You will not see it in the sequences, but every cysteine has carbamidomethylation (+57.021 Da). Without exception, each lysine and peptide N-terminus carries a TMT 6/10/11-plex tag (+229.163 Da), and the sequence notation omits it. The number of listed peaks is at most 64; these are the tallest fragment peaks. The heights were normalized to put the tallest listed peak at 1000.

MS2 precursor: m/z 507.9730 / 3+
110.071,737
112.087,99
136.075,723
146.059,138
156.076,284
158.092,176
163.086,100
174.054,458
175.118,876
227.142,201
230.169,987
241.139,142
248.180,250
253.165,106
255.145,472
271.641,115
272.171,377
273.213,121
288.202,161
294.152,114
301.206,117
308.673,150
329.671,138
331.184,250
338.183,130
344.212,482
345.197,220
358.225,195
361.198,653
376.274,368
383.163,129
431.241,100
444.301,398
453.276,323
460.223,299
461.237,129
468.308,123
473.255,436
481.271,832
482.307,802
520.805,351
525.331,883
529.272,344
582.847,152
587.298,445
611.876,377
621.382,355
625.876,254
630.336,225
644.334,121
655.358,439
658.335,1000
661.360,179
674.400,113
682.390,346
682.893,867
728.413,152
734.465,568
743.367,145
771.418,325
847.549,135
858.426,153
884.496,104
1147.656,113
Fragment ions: y1 = 175.12 | y2 = 272.17 | y4 = 482.31 | y8^2+ = 468.31 | y9^2+ = 525.33 | y10^2+ = 582.85 | b1 = 358.23 | b2 = 473.26 | b3 = 587.30 | b4 = 658.34 | b5 = 771.42 | b6 = 884.50 | b7^2+ = 520.81 | b9^2+ = 625.88 | b10^2+ = 674.40 | y1-17 = 158.09 | y2-17 = 255.15 | y5-17 = 621.38 | y6-17 = 734.47 | y7-17 = 847.55 | y10-17 = 1147.66 | a4 = 630.34 | imm. R-17 = 112.09 | cleaved tag = 230.17
Peptide call: QDNAIIRPLPR, 0.99
Modified residues: only the fixed ones; Monoisotopic mass: 1520.8990 Da; Share of listed intensity explained: 45%; Bond coverage: 9 of 10; Protein match: DnaJ heat shock protein family (Hsp40) member C13 (Dnajc13, D4AFX7); Position in protein: 1068-1078; Organism: Mus musculus; Measured neutral mass: 1520.897 Da; Termini: one end was not made by the enzyme; Stretches of unproven order: P8-L9

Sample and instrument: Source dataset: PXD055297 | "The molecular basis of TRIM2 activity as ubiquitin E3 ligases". Species listed for the study: Homo sapiens and Mus musculus. Lysis, reduction/alkylation, SP3 trypsin digestion, TMT isobaric labelling, pooling, offline high pH reversed-phase fractionation; nanoLC C18 with DDA on Orbitrap Fusion Lumos, positive mode. Sample details: method: TMT isobaric labelling, high pH reversed-phase fractionation, nanoLC-MS/MS DDA; fraction: fraction 10. Proteolysis was carried out with trypsin. Tandem mass spectra were obtained by HCD.